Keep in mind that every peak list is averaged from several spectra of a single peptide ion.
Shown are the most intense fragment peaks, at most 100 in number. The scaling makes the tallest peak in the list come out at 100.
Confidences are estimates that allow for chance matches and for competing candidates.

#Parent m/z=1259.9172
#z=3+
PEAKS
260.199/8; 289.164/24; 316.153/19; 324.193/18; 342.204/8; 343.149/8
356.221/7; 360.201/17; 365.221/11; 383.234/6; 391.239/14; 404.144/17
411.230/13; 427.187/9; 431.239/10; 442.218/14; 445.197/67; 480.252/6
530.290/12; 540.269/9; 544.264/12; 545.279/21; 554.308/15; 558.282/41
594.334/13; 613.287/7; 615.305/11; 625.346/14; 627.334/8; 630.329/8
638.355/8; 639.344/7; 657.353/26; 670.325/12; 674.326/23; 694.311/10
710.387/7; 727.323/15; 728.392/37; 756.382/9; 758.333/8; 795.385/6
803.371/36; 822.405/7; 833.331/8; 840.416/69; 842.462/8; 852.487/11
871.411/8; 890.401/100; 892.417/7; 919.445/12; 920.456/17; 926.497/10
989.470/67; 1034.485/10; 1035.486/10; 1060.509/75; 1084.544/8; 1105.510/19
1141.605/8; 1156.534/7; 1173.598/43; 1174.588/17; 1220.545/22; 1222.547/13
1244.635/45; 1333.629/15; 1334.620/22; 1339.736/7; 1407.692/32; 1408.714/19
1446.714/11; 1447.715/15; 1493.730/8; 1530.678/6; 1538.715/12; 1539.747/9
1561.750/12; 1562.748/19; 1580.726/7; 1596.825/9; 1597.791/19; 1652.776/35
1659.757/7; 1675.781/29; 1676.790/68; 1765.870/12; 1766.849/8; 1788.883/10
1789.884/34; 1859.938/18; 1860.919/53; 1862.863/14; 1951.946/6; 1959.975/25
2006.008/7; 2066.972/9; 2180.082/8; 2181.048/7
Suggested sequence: Q(-17.03)LVSSDNISNDPMN(+0.98)VIDWINMYALAVSEENAAGGR
Match probability: 70%
Runners-up: Q(-17.03)LVSSDNISN(+0.98)DPMNVIDWINMYALAVSEENAAGGR, probability 25%
Source protein: L-serine dehydratase TdcG (tdcG, P42630) | Location: 246-280 | Protein's organism: Escherichia coli
Fragment annotation, taking the likeliest candidate: 890.401 (y_9+), 1060.509 (y_11+), 840.416 (b_8+), 989.470 (y_10+), 445.197 (int VSEE), 1244.635 (y_13+), 1173.598 (y_12+), 803.371 (y_8+), 1652.776 (y_16+), 1407.692 (y_14+), 1675.781 (y_31-NH3++), 289.164 (y_3+), 674.326 (y_7+), 545.279 (y_6+), 316.153 (int VSE), 1408.714 (y_14+ iso1), 324.193 (b_3+), 404.144 (int SSDN), 360.201 (y_4+), 1174.588 (y_12+ iso1), 727.323 (b_7+), 411.230 (b_4+), 1765.870 (y_17+), 431.239 (y_5+), 2066.972 (y_19+), 1766.849 (y_17+ iso1), 2180.082 (y_20+), 613.287 (b_6+), 1156.534 (b_11+), 822.405 (b_8-H2O+), 1951.946 (y_18+), 383.234 (a_4+), 480.252 (b_5-H2O+)

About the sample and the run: The sample originates from Escherichia coli. The fragments were produced by HCD.